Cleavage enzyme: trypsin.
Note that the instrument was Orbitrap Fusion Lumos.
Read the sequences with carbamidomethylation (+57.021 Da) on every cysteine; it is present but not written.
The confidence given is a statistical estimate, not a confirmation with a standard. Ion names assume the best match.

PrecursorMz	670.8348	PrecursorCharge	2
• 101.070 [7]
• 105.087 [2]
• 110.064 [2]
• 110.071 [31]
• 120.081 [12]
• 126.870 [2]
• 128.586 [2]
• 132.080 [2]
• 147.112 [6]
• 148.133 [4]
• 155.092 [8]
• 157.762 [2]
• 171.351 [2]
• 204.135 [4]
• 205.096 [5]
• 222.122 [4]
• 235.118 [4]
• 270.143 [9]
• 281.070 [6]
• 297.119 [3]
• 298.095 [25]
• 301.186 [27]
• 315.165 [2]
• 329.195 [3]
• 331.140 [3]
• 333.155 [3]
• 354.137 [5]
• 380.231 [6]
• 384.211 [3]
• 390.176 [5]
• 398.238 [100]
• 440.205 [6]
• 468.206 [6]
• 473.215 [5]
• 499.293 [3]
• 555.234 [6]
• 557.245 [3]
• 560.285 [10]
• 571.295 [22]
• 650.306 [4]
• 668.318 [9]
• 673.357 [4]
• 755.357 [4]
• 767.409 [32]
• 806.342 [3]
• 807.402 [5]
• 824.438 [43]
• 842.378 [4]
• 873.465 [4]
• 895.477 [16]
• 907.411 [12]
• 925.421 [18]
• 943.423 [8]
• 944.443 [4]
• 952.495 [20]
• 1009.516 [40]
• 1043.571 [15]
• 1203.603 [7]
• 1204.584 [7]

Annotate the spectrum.
147.112: y1 | 204.135: y2 | 301.186: y3 | 398.238: y4 | 499.293: y5 | 673.357: y7 | 873.465: y9 | 1043.571: y11 | 1203.603: y12 | 298.095: b2 | 468.206: b4 | 555.234: b5 | 668.318: b6 | 755.357: b7 | 842.378: b8 | 943.423: b9 | 380.231: y4-18 | 650.306: b6-18 | 925.421: b9-18 | 440.205: a4 | 331.140: int CGL | 110.071: H immonium

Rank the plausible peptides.
HCGLSLSSTPPGK (confident, 99%)